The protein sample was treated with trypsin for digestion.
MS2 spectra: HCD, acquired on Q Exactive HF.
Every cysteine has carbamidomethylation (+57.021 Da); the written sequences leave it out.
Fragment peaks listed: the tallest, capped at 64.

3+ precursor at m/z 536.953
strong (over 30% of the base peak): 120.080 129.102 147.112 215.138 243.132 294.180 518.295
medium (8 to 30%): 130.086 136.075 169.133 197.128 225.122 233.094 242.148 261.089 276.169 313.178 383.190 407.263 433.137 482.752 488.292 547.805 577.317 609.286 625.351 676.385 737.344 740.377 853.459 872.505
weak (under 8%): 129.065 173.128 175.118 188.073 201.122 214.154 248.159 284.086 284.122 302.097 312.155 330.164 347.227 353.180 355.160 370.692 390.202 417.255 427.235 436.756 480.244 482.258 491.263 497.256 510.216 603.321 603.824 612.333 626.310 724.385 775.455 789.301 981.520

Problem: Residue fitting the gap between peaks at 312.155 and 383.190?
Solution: The residue matching the gap of 71.035 is alanine (A), residue mass 71.037.

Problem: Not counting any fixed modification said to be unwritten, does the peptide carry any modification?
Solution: No modification to report.

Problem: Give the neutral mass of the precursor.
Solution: (m/z − 1.00728) × 3 = 1607.837 Da.

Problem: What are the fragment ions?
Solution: 147.11 = y1 | 248.16 = y2 | 347.23 = y3 | 577.32 = y5 | 676.39 = y6 | 775.46 = y7 | 872.51 = y8 | 436.76 = y8(2+) | 197.13 = b2 | 312.16 = b3 | 383.19 = b4 | 480.24 = b5 | 609.29 = b6 | 737.34 = b7 | 129.10 = y1-18 | 130.09 = y1-17 | 169.13 = a2 | 284.12 = int PDA | 330.16 = int VTE | 355.16 = int PEQ | 510.22 = int PDAPE | 625.35 = int PVVTEV

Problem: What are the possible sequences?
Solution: VPDAPEQPVVTEVTK (prob. 0.99)